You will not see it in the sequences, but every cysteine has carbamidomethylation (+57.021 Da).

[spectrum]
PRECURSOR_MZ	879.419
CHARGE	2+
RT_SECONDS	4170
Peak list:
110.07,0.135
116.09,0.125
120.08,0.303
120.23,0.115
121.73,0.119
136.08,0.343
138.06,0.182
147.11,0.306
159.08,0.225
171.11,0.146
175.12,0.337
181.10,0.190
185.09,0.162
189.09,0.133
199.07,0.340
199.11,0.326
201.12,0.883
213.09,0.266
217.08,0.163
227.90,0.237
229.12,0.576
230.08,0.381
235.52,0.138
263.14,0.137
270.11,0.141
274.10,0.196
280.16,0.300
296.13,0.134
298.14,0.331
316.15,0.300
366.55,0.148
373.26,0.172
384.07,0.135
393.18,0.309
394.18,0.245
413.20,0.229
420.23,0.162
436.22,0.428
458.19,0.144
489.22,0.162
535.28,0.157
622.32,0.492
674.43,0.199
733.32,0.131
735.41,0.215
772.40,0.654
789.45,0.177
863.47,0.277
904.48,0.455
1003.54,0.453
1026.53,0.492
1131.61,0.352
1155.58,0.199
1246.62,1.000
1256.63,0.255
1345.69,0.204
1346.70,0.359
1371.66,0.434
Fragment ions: 147.11 (y1), 436.22 (y4), 535.28 (y5), 622.32 (y6), 735.41 (y7), 863.47 (y8), 1026.53 (y9), 1155.58 (y10), 1256.63 (y11), 1371.66 (y12), 229.12 (b2), 316.15 (b3), 298.14 (b3-H2O), 201.12 (a2), 274.10 (int SAD), 136.08 (imm(Y))
Rank 1: DLSADTEYQISVSAMK
Match probability: 0.99
Mods: none
Elemental formula: C74H120N18O29S
Calculated mass: 1756.8189 Da
Intensity explained: 36%
Species: Homo sapiens
Neutral mass: 1756.823 Da
Residues the ladder does not order: D1-L2, S13-M15

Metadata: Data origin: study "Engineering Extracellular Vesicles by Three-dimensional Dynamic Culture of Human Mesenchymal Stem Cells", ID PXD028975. Derived from Homo sapiens. The sample: strain: primary bone marrow mesenchymal stem cells; material: extracellular vesicles from conditioned medium; treatment: 3D dynamic aggregate culture; medium: alpha-MEM with 10% EV-depleted fetal bovine serum; extract: PEG precipitation, S-trap digest, high pH reversed-phase fractionation. Protease used: trypsin. Acquisition was done on Q Exactive HF.